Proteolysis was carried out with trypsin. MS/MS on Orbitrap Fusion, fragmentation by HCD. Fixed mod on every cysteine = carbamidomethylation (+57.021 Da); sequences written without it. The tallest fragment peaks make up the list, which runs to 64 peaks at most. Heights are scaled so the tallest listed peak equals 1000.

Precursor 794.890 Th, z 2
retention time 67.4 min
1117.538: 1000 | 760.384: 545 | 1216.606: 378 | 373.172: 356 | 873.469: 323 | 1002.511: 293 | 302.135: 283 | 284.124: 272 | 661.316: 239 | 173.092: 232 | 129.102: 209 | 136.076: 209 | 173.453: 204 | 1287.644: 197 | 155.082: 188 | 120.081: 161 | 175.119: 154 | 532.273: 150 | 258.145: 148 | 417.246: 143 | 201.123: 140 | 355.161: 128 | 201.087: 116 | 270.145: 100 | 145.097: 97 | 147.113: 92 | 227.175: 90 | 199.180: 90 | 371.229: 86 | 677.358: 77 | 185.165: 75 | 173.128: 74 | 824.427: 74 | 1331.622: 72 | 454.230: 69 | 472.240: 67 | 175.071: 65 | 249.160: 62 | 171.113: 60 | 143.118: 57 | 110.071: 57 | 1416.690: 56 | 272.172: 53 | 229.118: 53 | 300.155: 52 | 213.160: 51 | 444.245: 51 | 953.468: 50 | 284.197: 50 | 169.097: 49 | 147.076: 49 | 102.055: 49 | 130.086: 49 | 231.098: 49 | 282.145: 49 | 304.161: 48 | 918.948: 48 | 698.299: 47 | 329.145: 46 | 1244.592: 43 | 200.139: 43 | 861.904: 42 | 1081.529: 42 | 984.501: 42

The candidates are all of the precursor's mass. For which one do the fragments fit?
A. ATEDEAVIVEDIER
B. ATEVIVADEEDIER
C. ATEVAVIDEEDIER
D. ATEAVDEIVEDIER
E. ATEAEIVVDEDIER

D: ATEAVDEIVEDIER.

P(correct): 0.99
Peak annotations: y(9)+ at 1117.538 | y(6)+ at 760.384 | y(10)+ at 1216.606 | b(4)+ at 373.172 | y(7)+ at 873.469 | y(8)+ at 1002.511 | b(3)+ at 302.135 | b(3)-H2O+ at 284.124 | y(5)+ at 661.316 | b(2)+ at 173.092 | y(11)+ at 1287.644 | b(2)-H2O+ at 155.082 | y(1)+ at 175.119 | y(4)+ at 532.273 | y(3)+ at 417.246 | internal VE-CO at 201.123 | b(4)-H2O+ at 355.161 | internal EA at 201.087 | a(2)+ at 145.097 | internal IV-CO at 185.165 | b(5)-H2O+ at 454.230 | b(5)+ at 472.240 | internal AV at 171.113 | internal AV-CO at 143.118 | y(12)+ at 1416.690 | internal VE at 229.118 | internal EAV at 300.155 | internal IV at 213.160 | a(5)+ at 444.245 | immonium E at 102.055 | internal TE at 231.098 | internal EAV-H2O at 282.145 | y(2)+ at 304.161 | b(7)-H2O+ at 698.299 | y(8)-H2O+ at 984.501